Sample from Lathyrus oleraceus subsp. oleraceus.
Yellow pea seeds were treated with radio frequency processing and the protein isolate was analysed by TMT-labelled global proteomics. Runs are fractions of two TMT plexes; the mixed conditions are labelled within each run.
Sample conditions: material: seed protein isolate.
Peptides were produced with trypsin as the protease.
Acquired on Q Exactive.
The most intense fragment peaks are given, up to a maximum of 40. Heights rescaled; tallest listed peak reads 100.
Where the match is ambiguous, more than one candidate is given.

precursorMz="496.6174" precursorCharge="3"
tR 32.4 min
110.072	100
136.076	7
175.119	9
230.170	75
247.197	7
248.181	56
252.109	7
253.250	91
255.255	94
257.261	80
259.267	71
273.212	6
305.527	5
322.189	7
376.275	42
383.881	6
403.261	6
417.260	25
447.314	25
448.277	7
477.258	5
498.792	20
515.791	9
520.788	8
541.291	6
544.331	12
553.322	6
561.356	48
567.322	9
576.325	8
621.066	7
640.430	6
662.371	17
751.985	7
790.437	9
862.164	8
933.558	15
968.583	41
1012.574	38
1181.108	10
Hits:
* [TMT6plex]-FAVDQHNAK[TMT6plex] 99%
Molecular formula: C61[13C]8H108N16[15N]2O18
Mass error: +0.4 ppm
Source protein: Cysteine proteinase inhibitor (KIW84_044763, A0A9D4XGY3)
Location: 67-75
Organism: Pisum sativum
Neutral mass: 1486.830 Da
Residues the ladder does not order: F1-A2, V3-D4
Assigned peaks:
| m/z | ion |
|---|---|
| 376.275 | y1 +K[TMT6plex] |
| 447.314 | y2 +A |
| 561.356 | y3 +N |
| 520.788 | y7++ |
| 448.277 | b2 +[TMT6plex]-FA |
| 662.371 | b4 +VD |
| 790.437 | b5 +Q |
| 544.331 | y3-NH3 |
| 110.072 | imm H |
| 230.170 | tag ion |